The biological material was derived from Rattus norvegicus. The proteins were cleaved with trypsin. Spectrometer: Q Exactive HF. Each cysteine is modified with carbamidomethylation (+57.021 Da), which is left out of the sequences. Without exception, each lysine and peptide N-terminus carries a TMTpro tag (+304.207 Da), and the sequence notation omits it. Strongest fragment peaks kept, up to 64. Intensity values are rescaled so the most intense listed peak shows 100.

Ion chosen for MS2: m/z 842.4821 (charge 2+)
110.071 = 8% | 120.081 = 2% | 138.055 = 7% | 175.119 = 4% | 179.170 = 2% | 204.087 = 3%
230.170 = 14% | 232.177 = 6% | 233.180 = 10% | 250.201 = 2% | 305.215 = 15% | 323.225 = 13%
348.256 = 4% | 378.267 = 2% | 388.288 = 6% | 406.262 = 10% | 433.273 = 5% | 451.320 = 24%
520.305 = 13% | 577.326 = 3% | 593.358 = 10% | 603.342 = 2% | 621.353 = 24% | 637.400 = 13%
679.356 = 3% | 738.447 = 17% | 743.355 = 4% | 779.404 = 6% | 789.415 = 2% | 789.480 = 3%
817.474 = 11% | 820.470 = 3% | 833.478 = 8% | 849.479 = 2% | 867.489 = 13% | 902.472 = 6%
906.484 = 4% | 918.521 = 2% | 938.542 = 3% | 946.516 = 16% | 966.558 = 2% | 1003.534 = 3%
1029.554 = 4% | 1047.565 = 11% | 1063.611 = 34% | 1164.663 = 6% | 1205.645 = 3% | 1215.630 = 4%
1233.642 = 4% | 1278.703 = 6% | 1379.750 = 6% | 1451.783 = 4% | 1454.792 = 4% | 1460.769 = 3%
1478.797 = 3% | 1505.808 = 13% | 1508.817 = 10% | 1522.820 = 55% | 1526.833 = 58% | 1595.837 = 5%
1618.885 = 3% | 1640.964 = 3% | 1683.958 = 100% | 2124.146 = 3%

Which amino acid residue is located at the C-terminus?
The residue is lysine (K).

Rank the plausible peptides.
1) TNTPVETWK (very strong)

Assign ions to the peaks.
451.320 = y1 +K, 637.400 = y2 +W, 738.447 = y3 +T, 867.489 = y4 +E, 966.558 = y5 +V, 1063.611 = y6 +P, 1164.663 = y7 +T, 1278.703 = y8 +N, 406.262 = b1 +T, 520.305 = b2 +N, 621.353 = b3 +T, 817.474 = b5 +PV, 946.516 = b6 +E, 1047.565 = b7 +T, 1233.642 = b8 +W, 849.479 = y4-H2O, 603.342 = b3-H2O, 1029.554 = b7-H2O, 1215.630 = b8-H2O, 378.267 = a1, 593.358 = a3, 789.480 = a5, 918.521 = a6, 1205.645 = a8, 833.478 = precursor-H2O(2+), 1683.958 = precursor, 305.215 = tag ion

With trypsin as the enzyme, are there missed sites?
None present.